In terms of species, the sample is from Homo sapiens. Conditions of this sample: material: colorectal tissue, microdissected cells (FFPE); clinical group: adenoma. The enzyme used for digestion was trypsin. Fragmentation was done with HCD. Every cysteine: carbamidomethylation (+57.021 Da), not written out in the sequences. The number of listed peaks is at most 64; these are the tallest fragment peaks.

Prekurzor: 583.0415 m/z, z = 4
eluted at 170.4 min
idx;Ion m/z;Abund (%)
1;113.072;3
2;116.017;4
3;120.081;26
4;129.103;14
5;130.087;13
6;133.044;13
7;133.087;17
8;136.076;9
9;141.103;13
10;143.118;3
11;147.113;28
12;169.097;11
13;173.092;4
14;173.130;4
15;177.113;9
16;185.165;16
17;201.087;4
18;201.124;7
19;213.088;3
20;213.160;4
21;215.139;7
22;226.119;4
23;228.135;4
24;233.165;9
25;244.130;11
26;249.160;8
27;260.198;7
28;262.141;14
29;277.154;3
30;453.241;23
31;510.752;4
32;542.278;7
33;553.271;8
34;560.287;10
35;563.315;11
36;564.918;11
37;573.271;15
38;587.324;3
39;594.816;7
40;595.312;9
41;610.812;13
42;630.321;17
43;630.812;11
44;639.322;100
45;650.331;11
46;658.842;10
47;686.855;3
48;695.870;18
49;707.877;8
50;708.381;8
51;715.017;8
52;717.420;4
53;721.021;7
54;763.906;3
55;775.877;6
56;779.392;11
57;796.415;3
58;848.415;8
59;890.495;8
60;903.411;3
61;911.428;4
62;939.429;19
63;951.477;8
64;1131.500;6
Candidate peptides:
1. APPPSLTDCIGTVDSRAESIDK [confident]
Formula: C97H161N27O37S
Protein: Charged multivesicular body protein 5 (CHMP5, Q9NZZ3)
Protein's organism: Homo sapiens
Measured neutral mass: 2328.137 Da
Fragment matches:
129.10: y1-H2O+
130.09: y1-NH3+
133.04: imm(C(cam))
141.10: a2+
147.11: y1+
169.10: b2+
173.09: internal AE-CO
173.13: internal SL-CO
201.09: internal AE
201.12: internal SL
215.14: internal LT
244.13: y2-H2O+
262.14: y2+
453.24: y8++
510.75: y9++
560.29: y10++
563.32: b6+
610.81: y11++
630.32: y12-H2O++
630.81: y12-NH3++
639.32: y12++
686.86: y13-H2O++
695.87: y13++
721.02: y20+++
775.88: y14++
779.39: b8+
911.43: a9+
939.43: b9+